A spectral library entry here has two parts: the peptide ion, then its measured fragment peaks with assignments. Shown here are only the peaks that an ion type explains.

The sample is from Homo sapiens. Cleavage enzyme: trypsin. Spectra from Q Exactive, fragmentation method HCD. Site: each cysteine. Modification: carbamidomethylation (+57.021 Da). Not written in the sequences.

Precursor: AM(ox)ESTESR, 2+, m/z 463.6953
<peaks>
74.061,3 "imm T"
84.045,10 "imm E-H2O"
102.055,8 "imm E"
155.082,24 "b2-CH4SO"
175.119,7 "y1"
219.080,36 "b2"
262.152,20 "y2"
284.124,3 "b3-CH4SO"
348.119,7 "b3"
391.196,4 "y3"
396.180,15 "y7-CH4SO++"
428.177,13 "y7++"
431.697,47 "precursor-CH4SO++"
492.241,12 "y4"
579.273,49 "y5"
690.307,13 "y6-H2O"
708.315,100 "y6"
</peaks>
Confidence: 0.90